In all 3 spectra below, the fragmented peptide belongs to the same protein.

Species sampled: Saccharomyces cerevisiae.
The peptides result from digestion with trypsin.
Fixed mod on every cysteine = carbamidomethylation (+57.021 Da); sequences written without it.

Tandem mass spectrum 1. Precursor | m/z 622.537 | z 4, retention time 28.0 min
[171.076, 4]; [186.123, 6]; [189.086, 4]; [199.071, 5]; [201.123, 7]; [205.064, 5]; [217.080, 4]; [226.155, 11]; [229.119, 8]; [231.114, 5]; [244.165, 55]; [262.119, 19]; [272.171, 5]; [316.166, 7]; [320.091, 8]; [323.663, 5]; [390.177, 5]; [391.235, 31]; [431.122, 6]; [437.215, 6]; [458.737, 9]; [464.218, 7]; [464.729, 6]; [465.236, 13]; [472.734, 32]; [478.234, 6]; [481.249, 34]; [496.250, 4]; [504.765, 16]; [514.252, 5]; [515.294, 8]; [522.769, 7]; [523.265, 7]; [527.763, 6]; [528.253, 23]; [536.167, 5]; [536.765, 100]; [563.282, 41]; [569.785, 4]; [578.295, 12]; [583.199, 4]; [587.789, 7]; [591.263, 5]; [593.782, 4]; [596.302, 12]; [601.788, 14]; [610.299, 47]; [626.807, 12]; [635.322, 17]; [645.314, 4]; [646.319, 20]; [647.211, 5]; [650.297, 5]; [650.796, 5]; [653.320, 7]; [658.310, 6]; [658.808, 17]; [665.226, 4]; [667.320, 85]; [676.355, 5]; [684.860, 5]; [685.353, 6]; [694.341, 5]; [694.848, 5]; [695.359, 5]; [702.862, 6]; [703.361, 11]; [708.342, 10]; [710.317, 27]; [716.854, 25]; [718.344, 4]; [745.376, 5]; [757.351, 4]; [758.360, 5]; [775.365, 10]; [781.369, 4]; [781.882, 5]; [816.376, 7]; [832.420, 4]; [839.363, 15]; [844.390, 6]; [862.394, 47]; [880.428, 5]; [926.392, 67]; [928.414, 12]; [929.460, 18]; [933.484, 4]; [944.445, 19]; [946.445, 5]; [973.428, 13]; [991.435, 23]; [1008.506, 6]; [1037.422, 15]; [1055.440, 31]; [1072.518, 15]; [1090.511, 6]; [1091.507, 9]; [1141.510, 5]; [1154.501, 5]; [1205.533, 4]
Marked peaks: y2+ +PK (244.17), y3+ +F (391.24), y5+ +GD (563.28), y6+ +M(+15.99) (710.32), y7+ +E (839.36), y8+ +S (926.39), y9+ +E (1055.44), y10+ +V (1154.50), b4+ (515.29), b7++ +PM(+15.99)N (437.22), b8++ +A (472.73), b9+ +Q (1072.52), b9++ (536.77), b10++ +F (610.30), b11++ +N (667.32), b12++ +V (716.85), b12+++ (478.23), b13++ +E (781.37), b17++ (991.44), y2-H2O+ (226.16), y6-CH4SO+ (646.32), y7-CH4SO+ (775.37), y8-CH4SO+ (862.39), y9-H2O+ (1037.42), y10-CH4SO+ (1090.51), b8-NH3++ (464.22), b9-H2O++ (527.76), b9-NH3++ (528.25), b10-NH3++ (601.79), b11-H2O++ (658.31), b11-NH3++ (658.81), b12-NH3++ (708.34), b14-NH3++ (816.38), int ES-CO (189.09), int ES-H2O (199.07), int VE-CO (201.12), int M(+15.99)G (205.06), int ES (217.08), int VE (229.12), int FN (262.12), int M(+15.99)GD (320.09), int QFN (390.18)
Suggested sequence: KTERPM(+15.99)NAQFNVESEM(+15.99)GDFPK
Conf.: 99%

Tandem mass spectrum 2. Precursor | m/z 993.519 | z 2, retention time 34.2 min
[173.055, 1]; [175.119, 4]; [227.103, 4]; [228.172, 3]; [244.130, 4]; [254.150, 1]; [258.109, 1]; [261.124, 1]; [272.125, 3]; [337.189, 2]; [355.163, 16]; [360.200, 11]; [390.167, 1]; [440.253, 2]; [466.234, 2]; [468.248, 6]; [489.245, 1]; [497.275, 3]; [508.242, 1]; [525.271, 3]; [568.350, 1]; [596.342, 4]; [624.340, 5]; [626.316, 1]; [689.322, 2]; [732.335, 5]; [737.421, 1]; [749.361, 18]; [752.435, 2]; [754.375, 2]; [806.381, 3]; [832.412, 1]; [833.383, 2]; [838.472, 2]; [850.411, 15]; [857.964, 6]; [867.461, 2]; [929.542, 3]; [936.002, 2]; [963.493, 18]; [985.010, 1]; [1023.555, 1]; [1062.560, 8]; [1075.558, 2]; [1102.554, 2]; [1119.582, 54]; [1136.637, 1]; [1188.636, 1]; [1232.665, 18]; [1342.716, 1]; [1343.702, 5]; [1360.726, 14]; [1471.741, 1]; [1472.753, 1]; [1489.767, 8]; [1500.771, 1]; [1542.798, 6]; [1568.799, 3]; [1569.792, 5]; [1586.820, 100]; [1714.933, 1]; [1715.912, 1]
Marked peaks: y1+ +R (175.12), y3+ +GQ (360.20), y4+ +E (489.25), y6+ +PY (749.36), y7+ +T (850.41), y8+ +I (963.49), y9+ +V (1062.56), y10+ +G (1119.58), y11+ +I (1232.67), y12+ +Q (1360.73), y13+ +E (1489.77), y14+ +P (1586.82), y15+ +K (1714.93), y15++ (857.96), y17++ +GV (936.00), b2+ +DG (173.06), b3+ +V (272.13), b5+ +KP (497.28), b6+ +E (626.32), b7+ +Q (754.38), b8+ +I (867.46), b10+ +GV (1023.56), b11+ +I (1136.64), y6-NH3+ (732.34), y7-NH3+ (833.38), y10-NH3+ (1102.55), y12-H2O+ (1342.72), y12-NH3+ (1343.70), y13-NH3+ (1472.75), y14-H2O+ (1568.80), y14-NH3+ (1569.79), a3+ (244.13), p-NH3++ (985.01), int PE (227.10), int VK (228.17), int EQ (258.11), int PY (261.12), int PEQ (355.16), int PYE (390.17), int PEQI (468.25), int PEQIG (525.27), int PEQIGV (624.34)
Suggested sequence: DGVKPEQIGVITPYEGQR
Conf.: 99%

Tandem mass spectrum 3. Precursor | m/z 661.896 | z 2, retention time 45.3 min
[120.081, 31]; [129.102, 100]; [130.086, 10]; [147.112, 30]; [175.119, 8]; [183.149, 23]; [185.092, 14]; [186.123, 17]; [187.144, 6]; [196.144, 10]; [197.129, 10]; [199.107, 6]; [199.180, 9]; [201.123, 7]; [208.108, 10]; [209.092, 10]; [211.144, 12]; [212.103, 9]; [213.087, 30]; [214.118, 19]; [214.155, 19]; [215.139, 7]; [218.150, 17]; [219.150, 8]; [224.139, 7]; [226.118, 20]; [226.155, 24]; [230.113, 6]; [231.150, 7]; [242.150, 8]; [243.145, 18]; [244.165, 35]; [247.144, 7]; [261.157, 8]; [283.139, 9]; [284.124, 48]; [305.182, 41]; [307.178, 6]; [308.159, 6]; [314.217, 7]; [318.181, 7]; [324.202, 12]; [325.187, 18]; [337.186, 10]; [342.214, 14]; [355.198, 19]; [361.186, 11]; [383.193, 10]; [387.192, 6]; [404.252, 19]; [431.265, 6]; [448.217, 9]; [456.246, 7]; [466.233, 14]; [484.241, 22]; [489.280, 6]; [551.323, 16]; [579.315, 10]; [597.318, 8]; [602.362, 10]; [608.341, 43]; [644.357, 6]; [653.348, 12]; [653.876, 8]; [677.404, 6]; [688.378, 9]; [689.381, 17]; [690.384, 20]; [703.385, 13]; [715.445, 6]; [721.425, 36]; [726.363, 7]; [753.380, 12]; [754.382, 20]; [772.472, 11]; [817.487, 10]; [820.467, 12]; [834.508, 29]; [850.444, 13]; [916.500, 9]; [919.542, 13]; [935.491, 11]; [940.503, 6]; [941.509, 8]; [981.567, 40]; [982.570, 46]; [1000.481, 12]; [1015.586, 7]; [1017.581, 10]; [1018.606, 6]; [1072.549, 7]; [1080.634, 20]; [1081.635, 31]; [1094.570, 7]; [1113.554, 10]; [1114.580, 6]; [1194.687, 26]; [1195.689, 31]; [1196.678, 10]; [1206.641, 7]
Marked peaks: y1+ +K (147.11), y2+ +A (218.15), y3+ +S (305.18), y4+ +V (404.25), y5+ +F (551.32), y6+ +G (608.34), y7+ +L (721.43), y8+ +L (834.51), y9+ +F (981.57), y10+ +V (1080.63), y11+ +N (1194.69), b2+ +KN (243.15), b3+ +V (342.21), b4+ +F (489.28), b5+ +L (602.36), b6+ +L (715.45), b7+ +G (772.47), b8+ +F (919.54), b9+ +V (1018.61), y1-H2O+ (129.10), y1-NH3+ (130.09), y2-NH3+ (201.12), y8-NH3+ (817.49), b2-NH3+ (226.12), b3-H2O+ (324.20), b3-NH3+ (325.19), a3+ (314.22), int LGF (318.18), int NVF (361.19), int FLLG (431.27), imm. F (120.08), y9+ 13C (982.57), y11+ 13C (1195.69)
Suggested sequence: KNVFLLGFVSAK
Conf.: 99%

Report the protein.
ATP-dependent helicase NAM7 (NAM7, P30771).

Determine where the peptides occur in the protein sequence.
KNVFLLGFVSAK (128-139), DGVKPEQIGVITPYEGQR (719-736), KTERPMNAQFNVESEMGDFPK (856-876).

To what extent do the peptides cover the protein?
Covered: 51 of 971 residues = 5%.